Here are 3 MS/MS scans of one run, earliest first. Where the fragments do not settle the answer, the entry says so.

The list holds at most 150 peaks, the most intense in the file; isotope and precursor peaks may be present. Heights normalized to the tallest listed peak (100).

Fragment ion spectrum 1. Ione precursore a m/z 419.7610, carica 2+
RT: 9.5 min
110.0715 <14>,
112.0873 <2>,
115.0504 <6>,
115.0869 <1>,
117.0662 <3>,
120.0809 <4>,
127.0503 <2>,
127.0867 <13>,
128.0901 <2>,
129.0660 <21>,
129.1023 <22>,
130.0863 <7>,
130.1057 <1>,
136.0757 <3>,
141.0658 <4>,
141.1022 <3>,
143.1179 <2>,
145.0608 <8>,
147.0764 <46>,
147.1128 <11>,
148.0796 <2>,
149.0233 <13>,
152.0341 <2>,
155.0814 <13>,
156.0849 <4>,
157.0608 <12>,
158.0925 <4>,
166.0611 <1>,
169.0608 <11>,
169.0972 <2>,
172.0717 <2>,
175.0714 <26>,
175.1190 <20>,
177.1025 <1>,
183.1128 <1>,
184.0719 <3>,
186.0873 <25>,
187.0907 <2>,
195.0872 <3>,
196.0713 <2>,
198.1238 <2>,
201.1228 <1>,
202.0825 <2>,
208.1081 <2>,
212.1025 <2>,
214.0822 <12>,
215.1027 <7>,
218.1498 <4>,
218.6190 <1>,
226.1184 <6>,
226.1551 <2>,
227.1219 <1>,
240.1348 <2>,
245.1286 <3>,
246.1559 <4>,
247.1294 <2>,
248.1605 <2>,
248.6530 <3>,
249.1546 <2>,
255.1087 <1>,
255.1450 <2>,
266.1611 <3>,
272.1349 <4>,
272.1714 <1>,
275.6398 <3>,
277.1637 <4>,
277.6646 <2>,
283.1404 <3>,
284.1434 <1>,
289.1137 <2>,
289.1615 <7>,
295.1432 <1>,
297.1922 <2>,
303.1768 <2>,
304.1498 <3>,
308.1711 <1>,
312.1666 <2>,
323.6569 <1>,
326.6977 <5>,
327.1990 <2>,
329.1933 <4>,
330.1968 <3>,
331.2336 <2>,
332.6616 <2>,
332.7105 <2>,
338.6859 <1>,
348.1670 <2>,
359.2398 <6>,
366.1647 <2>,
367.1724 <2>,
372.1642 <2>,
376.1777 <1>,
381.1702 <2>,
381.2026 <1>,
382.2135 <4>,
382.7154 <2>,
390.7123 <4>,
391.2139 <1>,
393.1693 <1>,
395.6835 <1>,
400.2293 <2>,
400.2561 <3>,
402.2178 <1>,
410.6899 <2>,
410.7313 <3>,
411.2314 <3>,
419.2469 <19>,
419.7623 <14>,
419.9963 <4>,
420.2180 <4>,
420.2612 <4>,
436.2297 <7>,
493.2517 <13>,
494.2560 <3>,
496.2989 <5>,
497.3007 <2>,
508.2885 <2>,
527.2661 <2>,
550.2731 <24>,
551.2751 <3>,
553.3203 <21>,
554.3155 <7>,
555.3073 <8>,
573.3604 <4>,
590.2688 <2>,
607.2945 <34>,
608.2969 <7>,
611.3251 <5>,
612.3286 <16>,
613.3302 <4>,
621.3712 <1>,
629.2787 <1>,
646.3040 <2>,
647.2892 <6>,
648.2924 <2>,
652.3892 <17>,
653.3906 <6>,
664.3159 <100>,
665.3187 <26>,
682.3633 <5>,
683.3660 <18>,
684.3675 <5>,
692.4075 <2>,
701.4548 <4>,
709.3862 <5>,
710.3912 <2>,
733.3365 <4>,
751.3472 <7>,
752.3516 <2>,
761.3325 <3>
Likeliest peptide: HKLEIAK
Assignment confidence: fairly high
Other contenders: none in contention
Assigned peaks: immonium H at 110.0715 | y1-H2O at 129.1023 | y1-NH3 at 130.0863 | y1-H2O 13C at 130.1057 | y1 at 147.1128 | y2-NH3 at 201.1228 | y2 at 218.1498 | b2 at 266.1611 | y3 at 331.2336 | parent++ at 419.7623 | parent++ 13C at 420.2612 | b4 at 508.2885 | y5 at 573.3604 | b5 at 621.3712 | b6 at 692.4075 | y6 at 701.4548
Probably mixed in: SSGGGGFNR, 2+, precursor 419.69. Ions: b2 at 175.0714 | y1 at 175.1190 | b4 at 289.1137 | y2 at 289.1615 | y3 at 436.2297 | y4 at 493.2517 | y5 at 550.2731 | y6 at 607.2945 | y7 at 664.3159 | y8 at 751.3472

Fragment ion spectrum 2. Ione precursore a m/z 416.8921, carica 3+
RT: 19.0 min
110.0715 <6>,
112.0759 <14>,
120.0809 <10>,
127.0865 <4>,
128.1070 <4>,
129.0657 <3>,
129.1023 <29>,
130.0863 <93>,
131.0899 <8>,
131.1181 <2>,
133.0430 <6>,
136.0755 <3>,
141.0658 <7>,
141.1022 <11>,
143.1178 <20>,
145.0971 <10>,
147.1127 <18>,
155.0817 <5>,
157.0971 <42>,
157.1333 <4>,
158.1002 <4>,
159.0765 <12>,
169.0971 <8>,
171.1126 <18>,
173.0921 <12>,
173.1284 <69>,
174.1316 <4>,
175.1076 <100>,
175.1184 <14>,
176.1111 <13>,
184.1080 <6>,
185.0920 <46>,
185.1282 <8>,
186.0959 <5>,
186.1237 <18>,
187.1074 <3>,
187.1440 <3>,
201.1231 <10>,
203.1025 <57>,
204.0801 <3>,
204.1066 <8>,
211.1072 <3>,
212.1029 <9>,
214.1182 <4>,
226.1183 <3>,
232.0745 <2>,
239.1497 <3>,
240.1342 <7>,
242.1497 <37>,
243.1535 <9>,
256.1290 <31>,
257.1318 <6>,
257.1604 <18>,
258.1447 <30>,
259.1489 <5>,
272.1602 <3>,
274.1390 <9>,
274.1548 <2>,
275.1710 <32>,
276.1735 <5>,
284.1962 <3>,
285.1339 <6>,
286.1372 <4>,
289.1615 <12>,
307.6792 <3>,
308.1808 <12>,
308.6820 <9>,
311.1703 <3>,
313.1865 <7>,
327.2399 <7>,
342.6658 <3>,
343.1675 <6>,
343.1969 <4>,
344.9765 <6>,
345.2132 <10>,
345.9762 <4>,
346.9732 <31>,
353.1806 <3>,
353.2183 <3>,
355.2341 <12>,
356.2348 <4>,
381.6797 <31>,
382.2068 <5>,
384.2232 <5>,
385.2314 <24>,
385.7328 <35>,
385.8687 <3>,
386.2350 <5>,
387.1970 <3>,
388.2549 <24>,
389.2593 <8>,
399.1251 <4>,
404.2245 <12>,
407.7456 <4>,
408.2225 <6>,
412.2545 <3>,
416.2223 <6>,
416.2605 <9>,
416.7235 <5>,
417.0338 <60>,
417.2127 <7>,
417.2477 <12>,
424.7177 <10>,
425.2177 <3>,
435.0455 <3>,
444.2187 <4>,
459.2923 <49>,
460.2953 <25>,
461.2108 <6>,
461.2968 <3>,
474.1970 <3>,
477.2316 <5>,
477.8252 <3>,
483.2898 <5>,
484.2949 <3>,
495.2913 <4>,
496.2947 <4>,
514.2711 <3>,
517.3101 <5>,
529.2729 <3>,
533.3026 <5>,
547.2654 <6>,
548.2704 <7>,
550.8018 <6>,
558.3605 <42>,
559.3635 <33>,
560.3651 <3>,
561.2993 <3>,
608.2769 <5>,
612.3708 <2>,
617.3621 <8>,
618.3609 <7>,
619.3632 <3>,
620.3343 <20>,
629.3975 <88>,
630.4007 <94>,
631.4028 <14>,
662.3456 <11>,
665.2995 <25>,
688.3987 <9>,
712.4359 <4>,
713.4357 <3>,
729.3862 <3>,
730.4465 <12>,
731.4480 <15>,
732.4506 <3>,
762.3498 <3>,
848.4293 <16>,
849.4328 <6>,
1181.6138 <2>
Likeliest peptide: TVSIC[+57.0215]ASGKPTK
Assignment confidence: high
Other contenders: none in contention
Assigned peaks: y1-H2O at 129.1023 | y1-NH3 at 130.0863 | y1-NH3 13C at 131.0899 | immonium C(cam) at 133.0430 | y1 at 147.1127 | a2 at 173.1284 | a2 13C at 174.1316 | b2 at 201.1231 | y3 at 345.2132 | y8++ at 424.7177 | y8++ 13C at 425.2177 | b9-NH3++ at 444.2187 | y6 at 617.3621 | y6 13C at 618.3609 | y6 13C2 at 619.3632 | y7 at 688.3987 | y8 at 848.4293 | y8 13C at 849.4328

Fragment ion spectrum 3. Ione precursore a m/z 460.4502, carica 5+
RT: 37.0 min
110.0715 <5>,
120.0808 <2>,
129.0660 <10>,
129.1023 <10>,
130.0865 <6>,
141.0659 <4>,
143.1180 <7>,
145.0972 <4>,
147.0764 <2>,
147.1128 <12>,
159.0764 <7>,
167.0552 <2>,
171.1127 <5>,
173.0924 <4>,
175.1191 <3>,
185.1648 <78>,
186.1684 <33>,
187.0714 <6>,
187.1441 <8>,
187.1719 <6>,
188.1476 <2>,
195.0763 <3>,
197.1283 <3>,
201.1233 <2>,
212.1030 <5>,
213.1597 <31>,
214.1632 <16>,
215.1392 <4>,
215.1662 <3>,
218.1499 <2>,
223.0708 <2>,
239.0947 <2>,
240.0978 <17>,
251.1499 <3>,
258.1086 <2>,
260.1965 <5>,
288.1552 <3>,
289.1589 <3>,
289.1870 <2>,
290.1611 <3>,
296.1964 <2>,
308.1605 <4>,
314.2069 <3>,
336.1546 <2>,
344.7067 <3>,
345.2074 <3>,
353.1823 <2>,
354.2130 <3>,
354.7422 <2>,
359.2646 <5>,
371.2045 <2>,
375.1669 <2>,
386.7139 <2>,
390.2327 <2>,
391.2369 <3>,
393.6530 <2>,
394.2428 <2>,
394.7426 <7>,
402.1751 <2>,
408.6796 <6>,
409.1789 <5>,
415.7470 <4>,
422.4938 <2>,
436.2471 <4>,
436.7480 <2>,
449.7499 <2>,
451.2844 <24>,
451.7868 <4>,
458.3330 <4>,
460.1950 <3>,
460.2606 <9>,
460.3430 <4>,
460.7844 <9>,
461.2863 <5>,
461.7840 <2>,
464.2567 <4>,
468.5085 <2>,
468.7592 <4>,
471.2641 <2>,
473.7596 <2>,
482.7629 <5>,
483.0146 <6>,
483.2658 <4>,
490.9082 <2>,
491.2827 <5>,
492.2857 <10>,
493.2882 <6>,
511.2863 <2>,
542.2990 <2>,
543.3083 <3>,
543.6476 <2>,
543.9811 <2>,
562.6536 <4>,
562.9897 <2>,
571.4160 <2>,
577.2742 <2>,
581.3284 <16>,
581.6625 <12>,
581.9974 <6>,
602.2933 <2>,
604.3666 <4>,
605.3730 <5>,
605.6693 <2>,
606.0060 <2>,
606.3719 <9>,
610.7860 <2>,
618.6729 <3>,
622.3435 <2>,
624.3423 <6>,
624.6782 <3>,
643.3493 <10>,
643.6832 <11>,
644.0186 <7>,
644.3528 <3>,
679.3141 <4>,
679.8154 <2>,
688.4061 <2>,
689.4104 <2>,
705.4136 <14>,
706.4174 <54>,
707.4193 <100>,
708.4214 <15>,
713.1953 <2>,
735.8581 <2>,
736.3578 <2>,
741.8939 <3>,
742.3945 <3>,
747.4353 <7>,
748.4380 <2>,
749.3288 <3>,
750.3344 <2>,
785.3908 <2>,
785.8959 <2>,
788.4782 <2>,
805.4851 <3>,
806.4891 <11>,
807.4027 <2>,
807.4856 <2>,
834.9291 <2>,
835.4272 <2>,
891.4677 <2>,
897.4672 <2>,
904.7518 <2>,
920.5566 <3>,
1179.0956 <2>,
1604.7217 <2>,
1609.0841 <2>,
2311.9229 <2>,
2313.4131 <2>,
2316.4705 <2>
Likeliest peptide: EQLGEGAK[+114.0429]KGEHPDHLVVIK
Assignment confidence: low
Other contenders: EQLGEGAKK[+114.0429]GEHPDHLVVIK (low)
Localization is not certain.
Assigned peaks under the best match: immonium H at 110.0715 | y1-H2O at 129.1023 | y1-NH3 at 130.0865 | y1 at 147.1128 | b2-H2O at 240.0978 | b2 at 258.1086 | y2 at 260.1965 | b3-H2O at 353.1823 | y6++ at 354.7422 | y3 at 359.2646 | y4 at 458.3330 | y5 at 571.4160 | y15+++ at 581.3284 | y15+++ 13C at 581.6625 | y15+++ 13C2 at 581.9974 | y11++ at 622.3435 | y16+++ at 624.3423 | y16+++ 13C at 624.6782 | y17+++ at 643.3493 | y17+++ 13C at 643.6832 | y17+++ 13C2 at 644.0186 | y17+++ 13C3 at 644.3528 | y7-H2O at 805.4851 | y8 at 920.5566
Probably mixed in: LVTLTTAAK, 2+, precursor 459.29. Ions: b2 at 213.1597 | y2 at 218.1499 | y3 at 289.1870 | b3 at 314.2069 | y4 at 390.2327 | y5 at 491.2827 | y6 at 604.3666 | y7 at 705.4136

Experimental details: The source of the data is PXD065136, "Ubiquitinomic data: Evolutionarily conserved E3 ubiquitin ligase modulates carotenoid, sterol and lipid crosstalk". Sampled organism(s): Phaffia rhodozyma. Conditions of this sample: strain: CBS 6938; genotype: wild type; material: cells; time: 12 h culture; extract: K-ε-GG ubiquitin remnant peptide enrichment. Protein digestion was performed with trypsin. Note that the data were acquired on Q Exactive HF-X with HCD fragmentation.